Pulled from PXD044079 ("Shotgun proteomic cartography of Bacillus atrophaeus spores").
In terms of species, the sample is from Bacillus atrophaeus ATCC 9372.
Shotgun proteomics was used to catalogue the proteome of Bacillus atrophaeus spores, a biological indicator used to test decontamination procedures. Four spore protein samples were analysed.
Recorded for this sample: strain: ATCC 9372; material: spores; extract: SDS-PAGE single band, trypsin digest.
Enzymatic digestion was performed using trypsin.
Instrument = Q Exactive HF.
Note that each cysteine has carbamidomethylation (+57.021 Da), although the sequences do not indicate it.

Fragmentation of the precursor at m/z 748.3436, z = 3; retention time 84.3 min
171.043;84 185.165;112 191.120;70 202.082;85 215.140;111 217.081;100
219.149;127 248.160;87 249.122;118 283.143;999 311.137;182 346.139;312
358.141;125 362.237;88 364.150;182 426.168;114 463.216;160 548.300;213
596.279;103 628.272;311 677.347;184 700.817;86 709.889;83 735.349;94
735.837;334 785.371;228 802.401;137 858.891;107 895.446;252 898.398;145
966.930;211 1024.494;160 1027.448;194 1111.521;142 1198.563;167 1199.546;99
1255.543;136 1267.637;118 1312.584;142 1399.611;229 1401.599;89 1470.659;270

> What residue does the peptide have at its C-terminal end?
K, lysine.

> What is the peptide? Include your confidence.
1) YFDTFVASNSSEFAEGESKK, probability 0.99

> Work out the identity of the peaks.
283.143 a(2)
735.837 y(14)^2
346.139 int FDT-H2O
1470.659 y(14)
895.446 y(8)
1399.611 y(13)
785.371 y(15)^2
548.300 y(5)
966.930 y(18)^2
1027.448 b(9)-H2O
677.347 y(6)
311.137 b(2)
364.150 int FDT
1198.563 y(11)
463.216 int DTFV
1024.494 y(9)
1312.584 y(12)
1111.521 y(10)
249.122 int TF
426.168 b(3)
858.891 y(16)^2
217.081 int DT
362.237 y(3)
202.082 int SN

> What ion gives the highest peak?
The peak at m/z 283.143 is assigned to a(2), which represents the first 2 residues (YF), charge 1+, minus CO.

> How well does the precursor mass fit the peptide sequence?
Using the theoretical m/z of 748.3428, one obtains an error of +1.1 ppm.